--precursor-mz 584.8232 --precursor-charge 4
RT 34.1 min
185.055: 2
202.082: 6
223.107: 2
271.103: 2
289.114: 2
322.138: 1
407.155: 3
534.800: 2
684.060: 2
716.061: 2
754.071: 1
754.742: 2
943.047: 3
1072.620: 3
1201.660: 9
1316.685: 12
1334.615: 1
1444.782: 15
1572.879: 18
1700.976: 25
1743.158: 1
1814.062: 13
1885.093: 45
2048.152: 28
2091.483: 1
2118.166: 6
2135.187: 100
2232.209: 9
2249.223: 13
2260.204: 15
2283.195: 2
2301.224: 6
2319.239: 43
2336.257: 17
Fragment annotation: 1072.620 [y9], 1201.660 [y10], 1316.685 [y11], 1444.782 [y12], 1572.879 [y13], 1700.976 [y14], 1814.062 [y15], 1885.093 [y16], 943.047 [y16^2], 2135.187 [y18], 2249.223 [y19], 202.082 [b2], 289.114 [b3], 2118.166 [y18-17], 2232.209 [y19-17], 185.055 [b2-17], 271.103 [b3-18], 2336.257 [parent], 322.138 [int(SYA)]
Candidate peptides:
1. SNSYAIKKKDELERVAKSNR [99%]
Modifications: none
Elemental formula: C99H170N32O33
Bond coverage: 11 of 19
From protein: Small ribosomal subunit protein uS7 (RPS5, P46782)
Protein positions: 185-204
Neutral mass: 2335.264 Da

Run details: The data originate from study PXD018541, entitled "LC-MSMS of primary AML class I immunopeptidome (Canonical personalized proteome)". The biological source of the sample is Homo sapiens. The sample: material: leukemic blasts; clinical group: acute myeloid leukemia; extract: MHC class I peptides. Digestion: none; peptides measured without protease treatment. Measurements were performed with Q Exactive HF as the instrument.